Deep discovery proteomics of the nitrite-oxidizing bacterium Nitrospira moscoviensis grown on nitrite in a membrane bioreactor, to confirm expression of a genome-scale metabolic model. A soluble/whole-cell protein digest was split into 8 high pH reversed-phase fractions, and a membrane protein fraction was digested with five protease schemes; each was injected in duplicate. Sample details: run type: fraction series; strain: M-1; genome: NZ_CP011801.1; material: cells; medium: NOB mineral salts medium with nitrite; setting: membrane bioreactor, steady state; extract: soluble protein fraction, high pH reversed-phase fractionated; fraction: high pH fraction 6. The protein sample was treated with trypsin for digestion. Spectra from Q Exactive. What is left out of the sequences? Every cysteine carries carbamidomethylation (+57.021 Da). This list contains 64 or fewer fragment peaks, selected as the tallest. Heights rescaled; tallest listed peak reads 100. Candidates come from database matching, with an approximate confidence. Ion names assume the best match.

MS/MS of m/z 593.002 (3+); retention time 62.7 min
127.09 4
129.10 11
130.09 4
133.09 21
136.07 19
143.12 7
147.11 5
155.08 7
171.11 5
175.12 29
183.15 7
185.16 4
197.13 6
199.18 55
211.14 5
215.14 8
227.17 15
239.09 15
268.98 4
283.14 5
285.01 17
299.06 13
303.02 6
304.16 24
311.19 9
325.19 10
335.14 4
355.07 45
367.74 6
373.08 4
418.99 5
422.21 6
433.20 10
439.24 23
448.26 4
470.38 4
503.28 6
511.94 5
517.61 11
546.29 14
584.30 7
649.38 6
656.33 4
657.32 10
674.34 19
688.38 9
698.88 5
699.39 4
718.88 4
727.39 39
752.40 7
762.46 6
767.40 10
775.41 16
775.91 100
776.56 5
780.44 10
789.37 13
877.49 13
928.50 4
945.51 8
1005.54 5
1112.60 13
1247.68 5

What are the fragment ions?
127.09 -> int. PG-CO; 155.08 -> int. PG; 175.12 -> y1; 183.15 -> int. LP-CO; 199.18 -> a2; 211.14 -> int. LP; 227.17 -> b2; 283.14 -> int. PGQ; 304.16 -> y2; 433.20 -> y3; 517.61 -> y13^3; 546.29 -> y4; 649.38 -> int. PGQRPL; 656.33 -> y5-H2O; 657.32 -> y5-NH3; 674.34 -> y5; 698.88 -> y11^2; 718.88 -> y12-NH3^2; 727.39 -> y12^2; 762.46 -> b7; 767.40 -> y13-NH3^2; 775.91 -> y13^2; 789.37 -> y6

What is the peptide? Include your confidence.
LLPGQRPLLDQLEER
How sure: near certain